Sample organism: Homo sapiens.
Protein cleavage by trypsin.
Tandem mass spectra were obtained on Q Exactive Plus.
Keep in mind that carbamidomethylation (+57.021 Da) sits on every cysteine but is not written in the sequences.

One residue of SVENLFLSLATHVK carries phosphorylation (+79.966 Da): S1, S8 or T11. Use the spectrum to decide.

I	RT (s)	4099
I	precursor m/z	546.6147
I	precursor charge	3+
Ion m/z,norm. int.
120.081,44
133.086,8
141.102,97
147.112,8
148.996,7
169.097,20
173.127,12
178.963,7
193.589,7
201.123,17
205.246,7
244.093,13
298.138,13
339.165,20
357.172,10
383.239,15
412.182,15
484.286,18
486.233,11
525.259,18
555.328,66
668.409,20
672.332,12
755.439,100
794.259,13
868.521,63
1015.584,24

The location is S1: S(+79.97)VENLFLSLATHVK. A modification at S1 accounts for y(7) at 755.439, y(8) at 868.521 and y(9) at 1015.584, whereas one at S8 does not. The ions y(5) at 555.328, y(7) at 755.439 and y(8) at 868.521 fit S1 and not T11.

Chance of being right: 0.99
Marked peaks:
120.081,imm(F)
147.112,y(1)
169.097,b(2)-H3PO4
173.127,internal LS-CO
201.123,internal LS
244.093,internal EN
298.138,b(3)-H3PO4
383.239,y(3)
412.182,b(4)-H3PO4
484.286,y(4)
555.328,y(5)
668.409,y(6)
672.332,b(6)-H3PO4
755.439,y(7)
868.521,y(8)
1015.584,y(9)